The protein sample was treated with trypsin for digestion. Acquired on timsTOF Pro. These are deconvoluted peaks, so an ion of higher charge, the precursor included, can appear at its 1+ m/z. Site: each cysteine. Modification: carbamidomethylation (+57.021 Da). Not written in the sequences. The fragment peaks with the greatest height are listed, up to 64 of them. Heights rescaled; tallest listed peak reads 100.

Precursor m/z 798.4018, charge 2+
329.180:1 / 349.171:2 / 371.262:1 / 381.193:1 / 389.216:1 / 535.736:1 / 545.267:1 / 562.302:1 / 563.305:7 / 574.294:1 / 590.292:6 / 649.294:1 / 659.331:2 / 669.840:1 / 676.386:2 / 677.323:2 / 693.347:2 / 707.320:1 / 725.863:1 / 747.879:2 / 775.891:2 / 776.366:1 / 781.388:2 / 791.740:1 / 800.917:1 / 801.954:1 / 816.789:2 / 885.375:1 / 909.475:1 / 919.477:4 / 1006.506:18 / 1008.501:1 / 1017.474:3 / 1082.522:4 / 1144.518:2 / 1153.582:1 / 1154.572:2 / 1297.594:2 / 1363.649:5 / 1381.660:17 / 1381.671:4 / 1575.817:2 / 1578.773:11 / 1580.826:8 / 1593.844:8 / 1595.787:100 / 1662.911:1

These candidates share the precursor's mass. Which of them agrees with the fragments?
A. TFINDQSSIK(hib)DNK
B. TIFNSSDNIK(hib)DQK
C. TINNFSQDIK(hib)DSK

C, sequence TINNFSQDIK(hib)DSK. b and y ion matches: 1 for A, 2 for B and 11 for C.

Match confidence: 0.90
Explained peaks:
| m/z | ion |
|---|---|
| 329.180 | b3 |
| 349.171 | y3 |
| 562.302 | a5 |
| 563.305 | y4 |
| 590.292 | b5 |
| 676.386 | y5 |
| 677.323 | b6 |
| 747.879 | y12 2+ |
| 919.477 | y7 |
| 1006.506 | y8 |
| 1153.582 | y9 |
| 1363.649 | y11-H2O |
| 1381.660 | y11 |
| 1595.787 | precursor |